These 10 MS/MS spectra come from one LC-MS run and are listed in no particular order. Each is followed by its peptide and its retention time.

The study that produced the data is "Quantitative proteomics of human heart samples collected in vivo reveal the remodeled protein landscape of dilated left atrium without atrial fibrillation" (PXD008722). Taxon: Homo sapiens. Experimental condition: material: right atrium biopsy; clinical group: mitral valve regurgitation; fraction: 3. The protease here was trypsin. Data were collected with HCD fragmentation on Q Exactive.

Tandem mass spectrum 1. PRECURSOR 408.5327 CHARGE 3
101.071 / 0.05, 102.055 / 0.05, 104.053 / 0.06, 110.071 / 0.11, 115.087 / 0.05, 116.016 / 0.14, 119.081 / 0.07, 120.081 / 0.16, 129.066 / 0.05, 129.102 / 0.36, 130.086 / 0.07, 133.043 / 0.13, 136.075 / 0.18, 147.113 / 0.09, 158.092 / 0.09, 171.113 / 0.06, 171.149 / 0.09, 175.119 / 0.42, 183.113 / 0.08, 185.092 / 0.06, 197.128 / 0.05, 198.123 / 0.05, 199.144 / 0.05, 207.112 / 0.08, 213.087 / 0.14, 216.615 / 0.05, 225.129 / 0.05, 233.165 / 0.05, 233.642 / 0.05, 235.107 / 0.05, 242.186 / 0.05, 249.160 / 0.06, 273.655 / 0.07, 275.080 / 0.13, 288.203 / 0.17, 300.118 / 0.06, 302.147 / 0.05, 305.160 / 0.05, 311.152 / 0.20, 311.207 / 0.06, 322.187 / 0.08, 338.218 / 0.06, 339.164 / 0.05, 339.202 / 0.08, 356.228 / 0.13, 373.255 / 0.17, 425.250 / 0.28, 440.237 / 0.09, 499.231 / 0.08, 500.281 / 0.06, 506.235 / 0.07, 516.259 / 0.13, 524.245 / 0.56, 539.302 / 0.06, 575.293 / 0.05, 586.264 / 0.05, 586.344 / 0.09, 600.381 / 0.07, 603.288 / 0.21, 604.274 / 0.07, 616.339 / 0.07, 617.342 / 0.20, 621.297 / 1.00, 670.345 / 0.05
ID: KLNC[+57.0215]SPDSFR
Match probability: 0.99
Explained peaks: Imm-F (120.081), Imm-C(cam) (133.043), y1-17 (158.092), y1 (175.119), internal SP (185.092), internal SF-28 (207.112), internal PD (213.087), internal SF (235.107), b2 (242.186), internal NC[+57.0215] (275.080), internal SPD (300.118), b5^2 (302.147), y2-17 (305.160), y5^2 (311.152), y2 (322.187), b3-18 (338.218), b3-17 (339.202), b3 (356.228), b4-17 (499.231), y4-18 (506.235), b4 (516.259), y4 (524.245), a5 (575.293), b5-17 (586.264), b5 (603.288), y5-17 (604.274), y5 (621.297)
RT (min): 17.6

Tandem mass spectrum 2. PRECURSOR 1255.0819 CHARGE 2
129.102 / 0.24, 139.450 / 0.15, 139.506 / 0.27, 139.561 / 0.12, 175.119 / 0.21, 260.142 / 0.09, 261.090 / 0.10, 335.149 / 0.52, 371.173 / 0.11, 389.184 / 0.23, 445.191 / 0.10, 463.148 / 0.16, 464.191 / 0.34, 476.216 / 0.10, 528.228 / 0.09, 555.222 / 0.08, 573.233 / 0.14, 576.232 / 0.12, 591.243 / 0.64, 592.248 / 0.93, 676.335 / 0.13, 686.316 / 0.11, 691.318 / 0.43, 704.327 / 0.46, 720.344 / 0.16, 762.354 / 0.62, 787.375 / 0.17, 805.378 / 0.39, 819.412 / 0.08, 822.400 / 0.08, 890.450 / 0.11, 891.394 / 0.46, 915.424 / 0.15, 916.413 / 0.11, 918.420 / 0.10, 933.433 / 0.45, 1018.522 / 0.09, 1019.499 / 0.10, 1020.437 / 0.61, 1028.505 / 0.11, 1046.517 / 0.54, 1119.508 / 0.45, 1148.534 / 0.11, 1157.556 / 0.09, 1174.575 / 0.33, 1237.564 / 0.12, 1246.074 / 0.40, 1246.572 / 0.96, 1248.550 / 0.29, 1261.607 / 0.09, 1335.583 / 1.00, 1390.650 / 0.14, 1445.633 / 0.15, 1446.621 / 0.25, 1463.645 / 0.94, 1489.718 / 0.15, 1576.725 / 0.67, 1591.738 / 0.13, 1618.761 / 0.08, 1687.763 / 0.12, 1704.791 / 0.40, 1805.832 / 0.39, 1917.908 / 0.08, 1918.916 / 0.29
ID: KMESDLTQLQSEVEEAVQEC[+57.0215]R
Match probability: 0.99
Explained peaks: y1 (175.119), b2 (260.142), internal ME (261.090), y2 (335.149), b3-18 (371.173), b3 (389.184), internal ESDL (445.191), internal MESD (463.148), y3 (464.191), b4 (476.216), b5-18 (573.233), b5 (591.243), y4 (592.248), a6 (676.335), b6-18 (686.316), y5 (691.318), b6 (704.327), y6 (762.354), b7 (805.378), y7 (891.394), b8-18 (915.424), b8-17 (916.413), b8 (933.433), a9 (1018.522), y8 (1020.437), b9-18 (1028.505), b9 (1046.517), y9 (1119.508), b10-17 (1157.556), b10 (1174.575), precursor-18^2 (1246.074), precursor-17^2 (1246.572), y10 (1248.550), b11 (1261.607), y11 (1335.583), b12 (1390.650), y12-18 (1445.633), y12-17 (1446.621), y12 (1463.645), b13 (1489.718), y13 (1576.725), b14 (1618.761), y14-17 (1687.763), y14 (1704.791), y15 (1805.832), b17 (1917.908), y16 (1918.916)
RT (min): 54.7

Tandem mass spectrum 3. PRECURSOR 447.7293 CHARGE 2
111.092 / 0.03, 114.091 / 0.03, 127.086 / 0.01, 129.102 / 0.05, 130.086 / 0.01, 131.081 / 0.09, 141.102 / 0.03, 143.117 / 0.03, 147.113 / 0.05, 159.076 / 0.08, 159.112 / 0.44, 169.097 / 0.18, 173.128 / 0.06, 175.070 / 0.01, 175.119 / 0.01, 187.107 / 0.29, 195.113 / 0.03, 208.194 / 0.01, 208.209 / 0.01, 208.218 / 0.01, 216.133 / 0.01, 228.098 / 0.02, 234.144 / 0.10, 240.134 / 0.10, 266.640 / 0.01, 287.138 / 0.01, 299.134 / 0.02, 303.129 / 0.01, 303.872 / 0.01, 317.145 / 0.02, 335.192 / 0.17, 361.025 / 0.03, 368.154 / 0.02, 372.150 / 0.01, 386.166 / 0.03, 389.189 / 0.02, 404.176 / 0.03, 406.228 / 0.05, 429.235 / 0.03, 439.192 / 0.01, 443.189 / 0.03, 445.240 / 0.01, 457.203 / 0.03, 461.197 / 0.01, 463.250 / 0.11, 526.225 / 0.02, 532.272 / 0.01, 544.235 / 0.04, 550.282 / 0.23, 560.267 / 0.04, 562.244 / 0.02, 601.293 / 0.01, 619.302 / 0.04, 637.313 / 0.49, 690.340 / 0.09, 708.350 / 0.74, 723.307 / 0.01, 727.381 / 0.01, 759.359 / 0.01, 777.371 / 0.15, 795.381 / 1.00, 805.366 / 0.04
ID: VSASSGATSK
Match probability: 0.99
Explained peaks: y1-18 (129.102), y1-17 (130.086), internal SA-28 (131.081), y1 (147.113), internal SA (159.076), a2 (159.112), b2-18 (169.097), internal SS (175.070), b2 (187.107), y2-18 (216.133), y2 (234.144), b3-18 (240.134), y6-18^2 (266.640), internal ASSG (303.129), internal SGAT (317.145), y3 (335.192), y9-18^2 (389.189), y4 (406.228), y5-18 (445.240), y5 (463.250), y6-18 (532.272), y6 (550.282), b7 (560.267), y7-18 (619.302), y7 (637.313), y8-18 (690.340), y8 (708.350), y9-18 (777.371), y9 (795.381)
RT (min): 0.0

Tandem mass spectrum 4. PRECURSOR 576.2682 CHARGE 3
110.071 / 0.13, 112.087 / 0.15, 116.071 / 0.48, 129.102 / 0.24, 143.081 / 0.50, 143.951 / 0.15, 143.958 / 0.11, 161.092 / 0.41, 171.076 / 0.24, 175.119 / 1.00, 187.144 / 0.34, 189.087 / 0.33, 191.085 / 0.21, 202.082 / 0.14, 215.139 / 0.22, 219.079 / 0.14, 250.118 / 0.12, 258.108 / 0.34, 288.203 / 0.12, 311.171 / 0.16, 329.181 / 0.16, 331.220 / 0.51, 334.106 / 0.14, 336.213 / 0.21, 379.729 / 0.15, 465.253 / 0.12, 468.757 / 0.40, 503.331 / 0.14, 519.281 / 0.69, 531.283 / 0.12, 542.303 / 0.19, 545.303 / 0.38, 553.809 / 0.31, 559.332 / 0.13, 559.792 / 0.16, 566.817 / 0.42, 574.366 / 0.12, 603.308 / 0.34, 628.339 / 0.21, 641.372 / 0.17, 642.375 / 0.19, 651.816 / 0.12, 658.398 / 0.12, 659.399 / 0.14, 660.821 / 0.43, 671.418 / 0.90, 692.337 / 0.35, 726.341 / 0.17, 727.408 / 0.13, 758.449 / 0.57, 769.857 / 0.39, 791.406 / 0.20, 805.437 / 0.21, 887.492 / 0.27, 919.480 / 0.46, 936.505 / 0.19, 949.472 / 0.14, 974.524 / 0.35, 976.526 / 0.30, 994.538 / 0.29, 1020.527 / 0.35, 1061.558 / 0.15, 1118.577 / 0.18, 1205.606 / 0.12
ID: STSMDSGSSESPASLKR
Match probability: 0.99
Explained peaks: Imm-R-17 (112.087), a2 (161.092), b2-18 (171.076), y1 (175.119), b2 (189.087), internal SM-28 (191.085), internal SM (219.079), b3-18 (258.108), internal SMD (334.106), y6^2 (336.213), y7^2 (379.729), y4 (503.331), y10^2 (531.283), y11^2 (559.792), y5 (574.366), y12^2 (603.308), y13-18^2 (651.816), y13^2 (660.821), y6 (671.418), y14^2 (726.341), y7 (758.449), y15^2 (769.857), y8 (887.492), y9 (974.524), y10 (1061.558), y11 (1118.577), y12 (1205.606)
RT (min): 17.4

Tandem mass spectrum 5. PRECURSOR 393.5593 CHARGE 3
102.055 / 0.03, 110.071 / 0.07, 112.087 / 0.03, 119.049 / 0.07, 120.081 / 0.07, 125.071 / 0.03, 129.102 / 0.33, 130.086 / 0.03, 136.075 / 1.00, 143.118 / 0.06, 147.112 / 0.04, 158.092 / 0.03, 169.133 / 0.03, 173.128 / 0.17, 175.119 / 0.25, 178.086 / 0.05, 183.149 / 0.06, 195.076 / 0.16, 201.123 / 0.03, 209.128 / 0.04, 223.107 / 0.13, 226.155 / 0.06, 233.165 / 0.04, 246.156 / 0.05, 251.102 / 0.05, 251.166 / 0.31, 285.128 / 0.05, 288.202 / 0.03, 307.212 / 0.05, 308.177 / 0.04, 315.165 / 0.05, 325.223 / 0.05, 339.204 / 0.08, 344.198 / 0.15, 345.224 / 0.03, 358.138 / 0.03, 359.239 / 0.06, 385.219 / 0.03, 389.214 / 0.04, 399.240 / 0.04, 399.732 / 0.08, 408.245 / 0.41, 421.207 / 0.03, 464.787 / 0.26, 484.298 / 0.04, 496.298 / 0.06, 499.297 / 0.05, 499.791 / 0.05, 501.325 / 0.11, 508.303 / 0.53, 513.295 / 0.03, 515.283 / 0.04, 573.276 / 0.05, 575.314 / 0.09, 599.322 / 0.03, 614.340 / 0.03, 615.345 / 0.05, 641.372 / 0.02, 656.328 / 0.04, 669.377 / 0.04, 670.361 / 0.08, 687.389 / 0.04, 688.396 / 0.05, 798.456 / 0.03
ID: YSIKADGLRR
Match probability: 0.99
Explained peaks: Imm-R-17 (112.087), Imm-Y (136.075), y1-17 (158.092), internal SI-28 (173.128), y1 (175.119), internal SI (201.123), a2 (223.107), b2 (251.102), y4^2 (251.166), internal KAD (315.165), y9^3 (339.204), y6^2 (344.198), y7-18^2 (399.240), y7-17^2 (399.732), y7^2 (408.245), y8^2 (464.787), y4-17 (484.298), y9-18^2 (499.297), y9-17^2 (499.791), y4 (501.325), y9^2 (508.303), y5-17 (599.322), y6-18 (669.377), y6-17 (670.361), y6 (687.389), y7-17 (798.456)
RT (min): 17.9

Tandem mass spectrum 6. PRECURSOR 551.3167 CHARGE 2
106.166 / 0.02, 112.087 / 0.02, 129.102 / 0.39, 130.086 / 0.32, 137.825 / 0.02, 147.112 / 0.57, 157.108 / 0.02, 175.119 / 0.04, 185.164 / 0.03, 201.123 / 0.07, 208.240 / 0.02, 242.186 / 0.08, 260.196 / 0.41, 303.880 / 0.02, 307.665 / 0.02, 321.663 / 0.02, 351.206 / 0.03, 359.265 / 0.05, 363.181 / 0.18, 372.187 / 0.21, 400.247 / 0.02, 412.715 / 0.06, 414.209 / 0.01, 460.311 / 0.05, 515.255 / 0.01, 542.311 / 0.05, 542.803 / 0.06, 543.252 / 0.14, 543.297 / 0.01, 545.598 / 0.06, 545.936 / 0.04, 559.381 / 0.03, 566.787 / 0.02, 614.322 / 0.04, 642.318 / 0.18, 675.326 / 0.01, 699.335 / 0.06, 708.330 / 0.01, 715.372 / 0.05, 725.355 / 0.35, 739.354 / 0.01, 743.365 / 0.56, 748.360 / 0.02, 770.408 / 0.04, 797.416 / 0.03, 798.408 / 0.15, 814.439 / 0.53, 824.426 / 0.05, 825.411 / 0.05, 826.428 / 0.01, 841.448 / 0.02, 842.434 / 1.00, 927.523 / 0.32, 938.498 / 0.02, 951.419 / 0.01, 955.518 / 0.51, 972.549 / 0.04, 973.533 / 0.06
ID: REQEVTVLK
Match probability: 0.99
Explained peaks: Imm-R-17 (112.087), y1-18 (129.102), y1-17 (130.086), y1 (147.112), internal VT (201.123), y2-18 (242.186), y2 (260.196), b5^2 (321.663), y3 (359.265), b6-18^2 (363.181), b6^2 (372.187), b7-18^2 (412.715), b3 (414.209), y4 (460.311), a4 (515.255), precursor-18^2 (542.311), precursor-17^2 (542.803), b4 (543.252), y5 (559.381), a5 (614.322), b5 (642.318), a6 (715.372), b6-18 (725.355), b6 (743.365), a7 (814.439), b7-18 (824.426), b7-17 (825.411), b7 (842.434), a8 (927.523), b8-17 (938.498), b8 (955.518)
RT (min): 15.0

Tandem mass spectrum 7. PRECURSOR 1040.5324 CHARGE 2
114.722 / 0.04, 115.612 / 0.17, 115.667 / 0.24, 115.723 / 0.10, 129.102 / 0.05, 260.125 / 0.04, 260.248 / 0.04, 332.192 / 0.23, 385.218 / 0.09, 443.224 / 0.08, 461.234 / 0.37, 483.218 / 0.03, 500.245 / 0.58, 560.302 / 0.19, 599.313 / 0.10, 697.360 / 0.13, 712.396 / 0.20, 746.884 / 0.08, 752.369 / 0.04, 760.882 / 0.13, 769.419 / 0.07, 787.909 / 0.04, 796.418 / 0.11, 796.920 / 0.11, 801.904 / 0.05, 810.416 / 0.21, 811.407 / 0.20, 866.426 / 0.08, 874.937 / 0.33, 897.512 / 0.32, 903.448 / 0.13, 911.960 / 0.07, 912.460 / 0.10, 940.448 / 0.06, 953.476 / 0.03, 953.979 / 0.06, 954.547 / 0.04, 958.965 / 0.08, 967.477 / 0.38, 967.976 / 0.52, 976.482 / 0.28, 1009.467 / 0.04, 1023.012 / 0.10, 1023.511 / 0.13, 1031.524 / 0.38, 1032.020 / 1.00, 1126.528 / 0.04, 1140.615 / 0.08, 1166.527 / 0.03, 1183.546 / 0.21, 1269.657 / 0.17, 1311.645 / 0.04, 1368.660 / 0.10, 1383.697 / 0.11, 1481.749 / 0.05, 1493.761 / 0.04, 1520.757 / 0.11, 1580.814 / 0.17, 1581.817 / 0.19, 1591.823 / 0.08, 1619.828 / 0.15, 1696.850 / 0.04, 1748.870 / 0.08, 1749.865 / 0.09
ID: RVEDVLGKGWENHVEGQK
Match probability: 0.99
Explained peaks: y1-18 (129.102), y3 (332.192), b3 (385.218), y4-18 (443.224), y4 (461.234), b4-17 (483.218), b4 (500.245), y5 (560.302), b5 (599.313), y6 (697.360), b6 (712.396), b13-17^2 (752.369), b13^2 (760.882), b7 (769.419), b14-17^2 (801.904), b14^2 (810.416), y7 (811.407), b15-17^2 (866.426), b15^2 (874.937), b8 (897.512), b16^2 (903.448), y8 (940.448), y17-18^2 (953.476), y17-18^2 isotope (953.979), b17-17^2 (958.965), b17^2 (967.477), b17^2 isotope (967.976), precursor-18^2 (1031.524), precursor-17^2 (1032.020), y9 (1126.528), b10 (1140.615), y10-17 (1166.527), y10 (1183.546), b11 (1269.657), y11 (1311.645), y12 (1368.660), b12 (1383.697), y13 (1481.749), b13 (1520.757), y14 (1580.814), y14 isotope (1581.817), a14 (1591.823), b14 (1619.828), b15 (1748.870), b15 isotope (1749.865)
RT (min): 30.3

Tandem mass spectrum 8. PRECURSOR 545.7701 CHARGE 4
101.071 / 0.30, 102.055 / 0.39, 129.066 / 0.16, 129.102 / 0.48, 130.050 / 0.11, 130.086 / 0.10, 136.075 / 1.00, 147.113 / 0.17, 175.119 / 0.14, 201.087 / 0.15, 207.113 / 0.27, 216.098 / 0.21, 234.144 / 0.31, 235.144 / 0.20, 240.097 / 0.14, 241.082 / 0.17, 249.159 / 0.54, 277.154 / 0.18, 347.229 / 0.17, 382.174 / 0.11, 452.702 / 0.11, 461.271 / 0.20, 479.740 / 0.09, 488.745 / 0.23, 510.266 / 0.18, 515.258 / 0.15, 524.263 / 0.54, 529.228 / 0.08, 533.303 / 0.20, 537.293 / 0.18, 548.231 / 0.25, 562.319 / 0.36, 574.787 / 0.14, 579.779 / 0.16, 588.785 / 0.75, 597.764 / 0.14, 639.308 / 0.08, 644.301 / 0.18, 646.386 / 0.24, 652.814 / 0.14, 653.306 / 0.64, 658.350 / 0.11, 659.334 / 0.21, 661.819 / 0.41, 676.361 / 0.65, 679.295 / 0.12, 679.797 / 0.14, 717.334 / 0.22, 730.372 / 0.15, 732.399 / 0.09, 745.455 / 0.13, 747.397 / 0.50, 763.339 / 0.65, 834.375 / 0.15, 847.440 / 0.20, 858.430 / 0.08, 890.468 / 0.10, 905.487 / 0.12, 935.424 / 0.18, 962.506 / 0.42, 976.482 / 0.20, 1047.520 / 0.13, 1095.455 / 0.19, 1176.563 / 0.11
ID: AYKRQAEEAEEQANTNLSK
Match probability: 0.99
Explained peaks: Imm-Q (101.071), Imm-E (102.055), y1-18 (129.102), y1-17 (130.086), Imm-Y (136.075), y1 (147.113), internal AE (201.087), a2 (207.113), internal NT (216.098), y2 (234.144), y3 (347.229), y4 (461.271), b8-18^2 (479.740), b8^2 (488.745), b9-18^2 (515.258), b9^2 (524.263), y5 (562.319), b10-18^2 (579.779), b10^2 (588.785), b11-18^2 (644.301), b11^2 (653.306), y6-18 (658.350), y6-17 (659.334), y6 (676.361), b12^2 (717.334), y7-17 (730.372), y7 (747.397), b7 (847.440), y8-17 (858.430), b8 (976.482), b9 (1047.520), b10 (1176.563)
RT (min): 19.6

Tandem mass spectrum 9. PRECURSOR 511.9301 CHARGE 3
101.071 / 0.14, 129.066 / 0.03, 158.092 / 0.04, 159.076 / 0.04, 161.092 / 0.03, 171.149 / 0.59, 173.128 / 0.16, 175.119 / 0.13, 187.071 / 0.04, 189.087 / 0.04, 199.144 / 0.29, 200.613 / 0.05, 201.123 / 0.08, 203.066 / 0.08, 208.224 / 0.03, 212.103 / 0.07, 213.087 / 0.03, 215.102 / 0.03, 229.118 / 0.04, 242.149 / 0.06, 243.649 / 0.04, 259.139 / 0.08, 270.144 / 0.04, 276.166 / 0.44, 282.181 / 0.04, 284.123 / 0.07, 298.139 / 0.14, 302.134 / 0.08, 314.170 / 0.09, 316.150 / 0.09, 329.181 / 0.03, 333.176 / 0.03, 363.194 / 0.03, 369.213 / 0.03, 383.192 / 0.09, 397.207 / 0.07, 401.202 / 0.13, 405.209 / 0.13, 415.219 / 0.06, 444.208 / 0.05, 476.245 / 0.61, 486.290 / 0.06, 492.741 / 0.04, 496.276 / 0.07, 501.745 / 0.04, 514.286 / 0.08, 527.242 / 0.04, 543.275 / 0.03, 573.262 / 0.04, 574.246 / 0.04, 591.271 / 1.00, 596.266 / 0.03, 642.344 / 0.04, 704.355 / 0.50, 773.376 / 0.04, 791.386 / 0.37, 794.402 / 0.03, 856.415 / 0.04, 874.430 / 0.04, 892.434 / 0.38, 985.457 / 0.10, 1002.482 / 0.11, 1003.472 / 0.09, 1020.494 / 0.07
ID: VVDSLQTSLDAETR
Match probability: 0.99
Explained peaks: Imm-Q (101.071), y1-17 (158.092), internal DA-28 (159.076), internal TS-28 (161.092), a2 (171.149), internal SL-28 (173.128), y1 (175.119), internal DA (187.071), internal TS (189.087), b2 (199.144), internal SL (201.123), internal DS (203.066), internal VD (215.102), internal LD (229.118), internal LQ (242.149), y2-17 (259.139), y2 (276.166), internal VDS-18 (284.123), internal DSL-18 (298.139), internal VDS (302.134), b3 (314.170), internal DSL (316.150), internal SLQ (329.181), b4-18 (383.192), b4 (401.202), y3 (405.209), internal VDSL (415.219), internal DSLQ (444.208), y4 (476.245), a5 (486.290), b5-18 (496.276), y9-18^2 (501.745), b5 (514.286), y5-18 (573.262), y5-17 (574.246), y5 (591.271), b6 (642.344), y6 (704.355), y7-18 (773.376), y7 (791.386), y8-18 (874.430), y8 (892.434), y9-18 (1002.482), y9-17 (1003.472), y9 (1020.494)
RT (min): 36.5

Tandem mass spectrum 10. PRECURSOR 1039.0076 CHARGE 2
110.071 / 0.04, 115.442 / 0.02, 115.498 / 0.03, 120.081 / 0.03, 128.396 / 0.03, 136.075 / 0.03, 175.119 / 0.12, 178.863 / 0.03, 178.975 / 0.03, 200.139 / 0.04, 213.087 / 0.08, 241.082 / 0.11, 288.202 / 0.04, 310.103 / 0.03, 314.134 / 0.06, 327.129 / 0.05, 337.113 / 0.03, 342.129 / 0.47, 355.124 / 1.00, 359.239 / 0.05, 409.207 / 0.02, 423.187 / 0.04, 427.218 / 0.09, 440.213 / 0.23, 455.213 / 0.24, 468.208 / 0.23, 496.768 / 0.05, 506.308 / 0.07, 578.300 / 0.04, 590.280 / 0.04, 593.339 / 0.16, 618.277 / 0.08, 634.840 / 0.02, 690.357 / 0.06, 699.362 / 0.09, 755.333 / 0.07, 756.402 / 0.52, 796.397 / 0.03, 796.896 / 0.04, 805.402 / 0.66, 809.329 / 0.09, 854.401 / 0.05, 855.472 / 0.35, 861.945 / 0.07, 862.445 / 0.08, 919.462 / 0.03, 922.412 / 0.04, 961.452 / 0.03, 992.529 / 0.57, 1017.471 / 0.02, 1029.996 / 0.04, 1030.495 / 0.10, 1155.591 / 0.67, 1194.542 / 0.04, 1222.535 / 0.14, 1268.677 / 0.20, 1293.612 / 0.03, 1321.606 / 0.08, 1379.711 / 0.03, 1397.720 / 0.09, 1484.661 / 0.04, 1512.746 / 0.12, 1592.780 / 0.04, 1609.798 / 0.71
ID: [-17.0265]-QENLPDEIYHVYSFALR
Match probability: 0.99
Explained peaks: Imm-H (110.071), Imm-F (120.081), Imm-Y (136.075), y1 (175.119), a2 (213.087), b2 (241.082), y2 (288.202), a3 (327.129), b3-18 (337.113), internal PDE (342.129), b3 (355.124), y3 (359.239), a4 (440.213), internal LPDE (455.213), b4 (468.208), y8^2 (496.768), y4 (506.308), y9^2 (578.300), y5 (593.339), internal PDEIY (618.277), y10^2 (634.840), y11-18^2 (690.357), y11^2 (699.362), internal PDEIYH (755.333), y6 (756.402), y13-18^2 (796.397), y13-17^2 (796.896), y13^2 (805.402), b7 (809.329), y7 (855.472), y14^2 (861.945), y14^2 isotope (862.445), b8 (922.412), y8 (992.529), precursor-18^2 (1029.996), precursor-17^2 (1030.495), y9 (1155.591), a10 (1194.542), b10 (1222.535), y10 (1268.677), a11 (1293.612), b11 (1321.606), y11-18 (1379.711), y11 (1397.720), b12 (1484.661), y12 (1512.746), y13-17 (1592.780), y13 (1609.798)
RT (min): 57.8